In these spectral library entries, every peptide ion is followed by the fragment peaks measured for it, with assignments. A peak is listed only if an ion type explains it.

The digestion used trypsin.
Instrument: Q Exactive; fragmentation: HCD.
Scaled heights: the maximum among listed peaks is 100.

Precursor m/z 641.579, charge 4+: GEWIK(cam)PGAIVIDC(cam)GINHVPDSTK
  mass=102.056, height=17 "imm E"
  mass=110.072, height=35 "imm H"
  mass=129.102, height=27 "y1-H2O"
  mass=130.087, height=20 "y1-NH3"
  mass=133.043, height=16 "imm C(cam)"
  mass=147.113, height=40 "y1"
  mass=159.076, height=52 "a2"
  mass=159.092, height=96 "y3-H2O++"
  mass=187.071, height=33 "b2"
  mass=248.160, height=11 "y2"
  mass=335.192, height=23 "y3"
  mass=373.151, height=28 "b3"
  mass=547.274, height=100 "y5"
  mass=614.293, height=30 "y11++"
  mass=646.339, height=19 "y6"
  mass=671.809, height=61 "y12++"
  mass=693.360, height=23 "y19+++"
  mass=728.351, height=69 "y13++"
  mass=896.460, height=41 "b8"
  mass=898.451, height=17 "y17++"
  mass=946.976, height=37 "y18++"
  mass=1009.543, height=34 "b9"
ID confidence: fairly high, 85%

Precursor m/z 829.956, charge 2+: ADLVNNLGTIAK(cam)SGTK
  mass=129.102, height=13 "y1-H2O"
  mass=147.112, height=12 "y1"
  mass=272.158, height=5 "a3"
  mass=300.155, height=88 "b3"
  mass=371.229, height=13 "a4"
  mass=392.215, height=23 "y4"
  mass=399.224, height=13 "b4"
  mass=577.329, height=22 "y5"
  mass=610.279, height=15 "b6-NH3"
  mass=627.312, height=9 "b6"
  mass=631.333, height=12 "y6-NH3"
  mass=648.368, height=24 "y6"
  mass=740.386, height=14 "b7"
  mass=761.445, height=13 "y7"
  mass=862.499, height=14 "y8"
  mass=919.521, height=100 "y9"
  mass=1032.605, height=27 "y10"
  mass=1146.645, height=21 "y11"
  mass=1243.650, height=12 "y12-NH3"
ID confidence: fairly high, 90%

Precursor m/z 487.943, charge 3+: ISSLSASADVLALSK
  mass=129.103, height=35 "y1-H2O"
  mass=130.086, height=13 "y1-NH3"
  mass=147.113, height=32 "y1"
  mass=173.129, height=96 "a2"
  mass=183.113, height=15 "b2-H2O"
  mass=201.124, height=100 "b2"
  mass=234.146, height=49 "y2"
  mass=254.150, height=14 "int LSA-H2O"
  mass=270.145, height=26 "b3-H2O"
  mass=272.161, height=12 "int LSA"
  mass=274.103, height=12 "int SAD"
  mass=284.198, height=22 "int VLA"
  mass=288.155, height=21 "b3"
  mass=328.185, height=13 "int DVL"
  mass=347.229, height=31 "y3"
  mass=399.222, height=18 "int ADVL"
  mass=418.267, height=59 "y4"
  mass=531.351, height=78 "y5"
  mass=630.421, height=22 "y6"
  mass=745.446, height=46 "y7"
  mass=816.482, height=14 "y8"
  mass=903.509, height=14 "y9"
ID confidence: high, 99%

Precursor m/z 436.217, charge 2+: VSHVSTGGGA
  mass=110.072, height=21 "imm H"
  mass=115.051, height=21 "int GG"
  mass=129.066, height=5 "y2-H2O"
  mass=131.082, height=4 "int TG-CO"
  mass=141.066, height=2 "int TG-H2O"
  mass=147.077, height=100 "y2"
  mass=159.076, height=7 "int TG"
  mass=159.113, height=2 "a2"
  mass=171.076, height=4 "int ST-H2O"
  mass=172.072, height=6 "int GGG"
  mass=186.088, height=1 "y3-H2O"
  mass=187.107, height=2 "b2"
  mass=189.088, height=2 "int ST"
  mass=204.098, height=17 "y3"
  mass=209.140, height=6 "int HV-CO"
  mass=216.098, height=2 "int TGG"
  mass=225.099, height=10 "int SH"
  mass=237.135, height=10 "int HV"
  mass=243.109, height=6 "y4-H2O"
  mass=261.119, height=7 "y4"
  mass=273.118, height=1 "int TGGG"
  mass=324.167, height=71 "b3"
  mass=334.163, height=5 "y8-H2O++"
  mass=344.156, height=1 "y5-H2O"
  mass=354.179, height=2 "b8-H2O++"
  mass=362.170, height=2 "y5"
  mass=363.183, height=2 "b8++"
  mass=377.681, height=2 "y9-H2O++"
  mass=391.696, height=1 "b9++"
  mass=395.241, height=12 "a4"
  mass=411.198, height=4 "int SHVS"
  mass=423.236, height=28 "b4"
  mass=427.214, height=2 "p-H2O++"
  mass=431.188, height=2 "y6-H2O"
  mass=449.195, height=2 "y6"
  mass=492.256, height=6 "b5-H2O"
  mass=510.268, height=8 "b5"
  mass=530.260, height=2 "y7-H2O"
  mass=593.307, height=6 "b6-H2O"
  mass=611.319, height=2 "b6"
  mass=640.339, height=2 "a7"
  mass=650.328, height=10 "b7-H2O"
  mass=668.337, height=7 "b7"
  mass=697.363, height=6 "a8"
  mass=707.342, height=7 "b8-H2O"
  mass=725.358, height=19 "b8"
  mass=754.381, height=8 "a9"
  mass=764.365, height=4 "b9-H2O"
  mass=772.357, height=4 "y9"
  mass=782.380, height=21 "b9"
ID confidence: high, 99%